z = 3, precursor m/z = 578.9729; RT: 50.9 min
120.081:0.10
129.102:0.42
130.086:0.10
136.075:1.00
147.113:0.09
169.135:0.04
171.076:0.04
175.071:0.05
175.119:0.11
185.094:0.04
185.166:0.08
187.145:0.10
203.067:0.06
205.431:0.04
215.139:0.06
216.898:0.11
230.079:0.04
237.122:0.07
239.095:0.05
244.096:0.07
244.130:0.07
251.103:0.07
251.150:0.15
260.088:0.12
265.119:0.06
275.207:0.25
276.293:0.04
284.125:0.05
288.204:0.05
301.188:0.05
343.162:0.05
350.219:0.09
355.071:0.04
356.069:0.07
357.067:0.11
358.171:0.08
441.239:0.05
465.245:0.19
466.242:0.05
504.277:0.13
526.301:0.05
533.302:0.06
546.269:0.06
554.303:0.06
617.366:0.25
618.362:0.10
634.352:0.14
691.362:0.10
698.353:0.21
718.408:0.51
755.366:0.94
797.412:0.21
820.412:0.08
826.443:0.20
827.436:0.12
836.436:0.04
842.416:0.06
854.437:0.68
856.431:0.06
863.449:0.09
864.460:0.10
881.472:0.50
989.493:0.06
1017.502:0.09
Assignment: (+26.02)-LRTEGDGVYTLNDKK - 0.75
Assignments: y1-18 at 129.102, y1-17 at 130.086, Y immonium at 136.075, y1 at 147.113, internal-TL-28 at 187.145, internal-TL at 215.139, internal-ND at 230.079, internal-YT-28 at 237.122, y4-17(2+) at 244.130, internal-YT at 265.119, y2 at 275.207, internal-LND at 343.162, internal-NDK at 358.171, y7(2+) at 441.239, y4 at 504.277, b4 at 526.301, y5 at 617.366, b6 at 698.353, y6 at 718.408, b7 at 755.366, a8 at 826.443, b8-18 at 836.436, b8 at 854.437, y7-18 at 863.449, y7-18 M+1 at 864.460, y7 at 881.472, b9 at 1017.502

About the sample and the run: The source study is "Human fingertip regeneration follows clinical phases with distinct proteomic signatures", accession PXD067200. Source organism: Homo sapiens. The sample: material: wound fluid; clinical group: fingertip amputation wound; treatment: silicone finger cap. Protein digestion was performed with trypsin. The spectra were recorded on Q Exactive HF.